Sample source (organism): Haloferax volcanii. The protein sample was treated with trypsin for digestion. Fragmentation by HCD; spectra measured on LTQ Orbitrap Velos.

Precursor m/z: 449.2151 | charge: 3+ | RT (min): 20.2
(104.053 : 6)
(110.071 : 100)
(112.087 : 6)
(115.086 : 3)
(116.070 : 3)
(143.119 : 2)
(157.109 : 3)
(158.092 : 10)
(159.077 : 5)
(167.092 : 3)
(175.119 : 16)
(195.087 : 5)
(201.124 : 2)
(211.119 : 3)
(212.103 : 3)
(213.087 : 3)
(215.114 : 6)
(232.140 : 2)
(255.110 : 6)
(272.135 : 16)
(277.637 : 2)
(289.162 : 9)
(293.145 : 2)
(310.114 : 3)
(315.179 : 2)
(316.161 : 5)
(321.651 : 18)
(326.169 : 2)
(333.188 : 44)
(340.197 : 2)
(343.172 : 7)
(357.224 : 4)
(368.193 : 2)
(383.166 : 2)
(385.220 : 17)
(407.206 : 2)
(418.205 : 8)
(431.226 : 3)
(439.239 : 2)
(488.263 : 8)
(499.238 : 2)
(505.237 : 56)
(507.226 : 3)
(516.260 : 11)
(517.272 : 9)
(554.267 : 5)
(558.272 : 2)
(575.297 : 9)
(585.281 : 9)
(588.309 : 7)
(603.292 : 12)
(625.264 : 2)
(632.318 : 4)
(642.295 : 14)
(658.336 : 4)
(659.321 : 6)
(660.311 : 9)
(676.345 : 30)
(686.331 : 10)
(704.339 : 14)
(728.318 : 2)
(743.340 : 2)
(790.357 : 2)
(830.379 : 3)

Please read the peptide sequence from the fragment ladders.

The precursor, m/z 449.2151 with charge state 3+, has neutral mass 1344.623 Da.

y ladder (C-terminus first), start = water + proton (19.018):
y1 175.119: +156.101 = R
y2 232.140: +57.021 = G
y3 333.188: +101.048 = T
y5 505.237: +172.049 = possibly D + G (order not shown)
y6 642.295: +137.058 = H
y7 743.340: +101.045 = T
y8 830.379: +87.039 = S
Difference between MH+ and the last y ion: 515.25 = residues not identified by this step

For the b series, read from the N-terminus and start from a proton (1.007):
b2 272.135: +271.128 = possibly D + R (order not shown)
b3 385.220: +113.085 = L/I
b4 516.260: +131.040 = M
b5 603.292: +87.032 = S
b6 704.339: +101.047 = T

These steps get as far as (271.128 Da)LMSTH(172.049 Da)TGR, leaving the gaps open. L is written for L/I.

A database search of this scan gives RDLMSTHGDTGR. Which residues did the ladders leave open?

271.128: RD, 271.128 by calculation
172.049: GD, 172.048 by calculation
The peptide's calculated mass is 1344.620 Da.

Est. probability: 0.99
Peak assignments: 104.053 (imm. M), 110.071 (imm. H), 112.087 (imm. R-NH3), 157.109 (y1-H2O), 158.092 (y1-NH3), 159.077 (int. TG), 167.092 (int. HG-CO), 175.119 (y1), 195.087 (int. HG), 215.114 (y2-NH3), 232.140 (y2), 255.110 (b2-NH3), 272.135 (b2), 293.145 (b5-H2O++), 310.114 (int. HGD), 315.179 (y3-H2O), 316.161 (y3-NH3), 321.651 (y6++), 333.188 (y3), 357.224 (a3), 368.193 (b3-NH3), 383.166 (int. STHG), 385.220 (b3), 488.263 (a4), 499.238 (b4-NH3), 505.237 (y5), 507.226 (b9++), 516.260 (b4), 575.297 (a5), 585.281 (b5-H2O), 603.292 (b5), 625.264 (y6-NH3), 642.295 (y6), 676.345 (a6), 686.331 (b6-H2O), 704.339 (b6), 743.340 (y7), 830.379 (y8)